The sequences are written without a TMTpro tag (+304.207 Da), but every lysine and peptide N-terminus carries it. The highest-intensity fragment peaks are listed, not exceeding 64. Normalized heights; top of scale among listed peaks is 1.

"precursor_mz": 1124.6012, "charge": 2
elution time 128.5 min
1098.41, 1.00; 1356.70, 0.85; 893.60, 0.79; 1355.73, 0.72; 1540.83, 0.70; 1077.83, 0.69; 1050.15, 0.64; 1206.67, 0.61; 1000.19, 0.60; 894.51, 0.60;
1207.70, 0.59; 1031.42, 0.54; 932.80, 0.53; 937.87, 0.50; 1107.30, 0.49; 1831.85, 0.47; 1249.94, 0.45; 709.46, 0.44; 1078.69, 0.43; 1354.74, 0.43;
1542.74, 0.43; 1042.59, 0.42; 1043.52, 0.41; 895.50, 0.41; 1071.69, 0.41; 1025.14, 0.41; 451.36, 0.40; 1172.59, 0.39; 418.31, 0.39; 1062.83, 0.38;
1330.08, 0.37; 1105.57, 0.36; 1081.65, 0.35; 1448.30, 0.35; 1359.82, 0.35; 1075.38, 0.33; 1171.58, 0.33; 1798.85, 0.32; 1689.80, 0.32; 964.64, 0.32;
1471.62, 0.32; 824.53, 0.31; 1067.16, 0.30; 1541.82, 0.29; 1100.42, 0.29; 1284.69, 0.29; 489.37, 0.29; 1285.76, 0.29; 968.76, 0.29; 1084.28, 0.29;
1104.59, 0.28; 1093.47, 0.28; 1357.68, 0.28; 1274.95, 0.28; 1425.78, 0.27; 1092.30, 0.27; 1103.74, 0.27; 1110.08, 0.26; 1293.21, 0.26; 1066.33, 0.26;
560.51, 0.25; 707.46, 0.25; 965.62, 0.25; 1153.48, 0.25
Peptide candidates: {"LAAFADALEFADEEK": "very strong"}
Modifications: only the fixed ones
Monoisotopic mass: 2247.1920 Da
Share of listed intensity explained: 28%
Neutral mass: 2247.188 Da
Residues whose order the peaks leave open: A5-D6, F10-A11
Annotation: 451.36 y1; 709.46 y3; 824.53 y4; 1042.59 y6; 1171.58 y7; 1284.69 y8; 1355.73 y9; 1541.82 y11; 418.31 b1; 489.37 b2; 560.51 b3; 707.46 b4; 893.60 b6; 964.64 b7; 1206.67 b9; 965.62 b7 iso1; 1207.70 b9 iso1; 1285.76 y8 iso1

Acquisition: Sampled organism(s): Homo sapiens. Sample conditions: strain: HEK293T; material: cultured cells; extract: AHA-labelled newly synthesized proteins, streptavidin enrichment. The digesting enzyme was trypsin. Tandem mass spectra were obtained on Orbitrap Fusion Lumos by means of CID fragmentation. Fragment tolerance: 0.5 m/z.